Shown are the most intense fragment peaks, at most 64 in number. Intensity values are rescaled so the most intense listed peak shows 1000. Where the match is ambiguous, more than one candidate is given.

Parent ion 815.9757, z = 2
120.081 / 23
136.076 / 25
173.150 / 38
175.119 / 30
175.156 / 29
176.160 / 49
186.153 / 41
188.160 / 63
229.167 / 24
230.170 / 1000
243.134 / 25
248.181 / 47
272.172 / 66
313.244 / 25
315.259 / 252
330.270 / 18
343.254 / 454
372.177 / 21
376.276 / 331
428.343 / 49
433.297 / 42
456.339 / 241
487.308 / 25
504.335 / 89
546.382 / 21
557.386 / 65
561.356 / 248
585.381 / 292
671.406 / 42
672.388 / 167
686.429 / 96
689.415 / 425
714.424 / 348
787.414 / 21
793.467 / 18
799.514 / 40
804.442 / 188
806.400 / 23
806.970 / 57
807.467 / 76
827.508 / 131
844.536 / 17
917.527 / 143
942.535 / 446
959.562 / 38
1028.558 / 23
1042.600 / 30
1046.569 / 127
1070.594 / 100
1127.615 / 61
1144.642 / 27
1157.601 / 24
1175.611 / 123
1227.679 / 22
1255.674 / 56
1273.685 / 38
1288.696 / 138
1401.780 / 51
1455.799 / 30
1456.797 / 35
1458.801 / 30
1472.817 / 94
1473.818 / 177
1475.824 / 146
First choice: (tmt)-LLEELDQGQK(tmt)
How sure: 99%
Modifications: a TMT 6/10/11-plex tag on the N-terminus and a TMT 6/10/11-plex tag on K10
Molecular formula: C66[13C]8H125N15[15N]2O23
Theoretical neutral mass: 1629.9343 Da
Precursor mass error: +1.5 ppm
Explained intensity: 83%
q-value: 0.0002
Protein's organism: Drosophila melanogaster
Residues whose order the peaks leave open: none
Matched peaks: {"376.276": "y1", "504.335": "y2", "561.356": "y3", "689.415": "y4", "804.442": "y5", "917.527": "y6", "1046.569": "y7", "1175.611": "y8", "1288.696": "y9", "343.254": "b1", "456.339": "b2", "585.381": "b3", "714.424": "b4", "827.508": "b5", "942.535": "b6", "1070.594": "b7", "1127.615": "b8", "1255.674": "b9", "487.308": "y2-NH3", "671.406": "y4-H2O", "672.388": "y4-NH3", "787.414": "y5-NH3", "1028.558": "y7-H2O", "1157.601": "y8-H2O", "315.259": "a1", "428.343": "a2", "557.386": "a3", "686.429": "a4", "799.514": "a5", "1042.600": "a7", "1227.679": "a9", "806.970": "precursor-H2O^2+", "807.467": "precursor-NH3^2+", "243.134": "internal LE", "372.177": "internal LEE", "230.170": "whole tag"}

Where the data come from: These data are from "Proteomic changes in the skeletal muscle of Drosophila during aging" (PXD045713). The specimen is from Drosophila melanogaster. Conditions of this sample: run type: fraction series; strain: w1118; material: thorax (skeletal muscle), male; mixed conditions: age 1 week and 8 weeks; fraction: 14. The proteins had been digested by trypsin. Which instrument and fragmentation? Orbitrap Fusion and HCD.